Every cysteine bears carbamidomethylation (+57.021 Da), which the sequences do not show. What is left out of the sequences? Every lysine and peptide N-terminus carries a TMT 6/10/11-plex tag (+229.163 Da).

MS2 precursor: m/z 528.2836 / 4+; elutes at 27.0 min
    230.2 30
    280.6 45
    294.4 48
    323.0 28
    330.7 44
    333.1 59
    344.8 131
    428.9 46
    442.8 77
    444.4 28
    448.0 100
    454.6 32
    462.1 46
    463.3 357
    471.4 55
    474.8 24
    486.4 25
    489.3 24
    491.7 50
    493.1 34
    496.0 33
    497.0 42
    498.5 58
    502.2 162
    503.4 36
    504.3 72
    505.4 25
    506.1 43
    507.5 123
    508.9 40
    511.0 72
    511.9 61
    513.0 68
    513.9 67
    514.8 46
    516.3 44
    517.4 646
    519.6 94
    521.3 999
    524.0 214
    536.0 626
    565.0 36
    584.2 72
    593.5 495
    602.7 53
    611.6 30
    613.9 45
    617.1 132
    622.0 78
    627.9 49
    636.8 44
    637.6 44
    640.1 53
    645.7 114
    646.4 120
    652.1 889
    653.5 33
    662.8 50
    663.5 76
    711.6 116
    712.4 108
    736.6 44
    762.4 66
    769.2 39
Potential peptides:
  KTPVGEDRFCEASR (99%)
Mods: only the fixed ones | Chemical formula: C84[13C]8H150N24[15N]2O28S | Calculated monoisotopic mass: 2109.1043 Da | Precursor error: +0.5 ppm | Share of listed intensity explained: 31% | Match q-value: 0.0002
Annotation:
    230.2 30 [?]
    280.6 45 [?]
    294.4 48 [?]
    323.0 28 [?]
    330.7 44 [?]
    333.1 59 [y3]
    344.8 131 [b2^2]
    428.9 46 [?]
    442.8 77 [?]
    444.4 28 [?]
    448.0 100 [b8^3]
    454.6 32 [?]
    462.1 46 [?]
    463.3 357 [y7^2]
    471.4 55 [?]
    474.8 24 [?]
    486.4 25 [?]
    489.3 24 [?]
    491.7 50 [?]
    493.1 34 [?]
    496.0 33 [?]
    497.0 42 [?]
    498.5 58 [?]
    502.2 162 [?]
    503.4 36 [?]
    504.3 72 [?]
    505.4 25 [?]
    506.1 43 [?]
    507.5 123 [?]
    508.9 40 [?]
    511.0 72 [?]
    511.9 61 [?]
    513.0 68 [?]
    513.9 67 [?]
    514.8 46 [?]
    516.3 44 [?]
    517.4 646 [?]
    519.6 94 [?]
    521.3 999 [?]
    524.0 214 [precursor-H2O^4]
    536.0 626 [b6^2]
    565.0 36 [?]
    584.2 72 [?]
    593.5 495 [b7^2 or b11^3]
    602.7 53 [?]
    611.6 30 [?]
    613.9 45 [?]
    617.1 132 [b12^3]
    622.0 78 [?]
    627.9 49 [?]
    636.8 44 [?]
    637.6 44 [?]
    640.1 53 [?]
    645.7 114 [?]
    646.4 120 [b13^3]
    652.1 889 [?]
    653.5 33 [?]
    662.8 50 [?]
    663.5 76 [?]
    711.6 116 [y12^2]
    712.4 108 [?]
    736.6 44 [?]
    762.4 66 [?]
    769.2 39 [?]

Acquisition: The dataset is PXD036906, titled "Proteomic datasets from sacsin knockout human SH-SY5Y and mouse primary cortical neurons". The analysed material came from Mus musculus. Digestion protease: trypsin. Method used for fragmentation: CID. Fragment masses are of low resolution, good to about 0.5 m/z.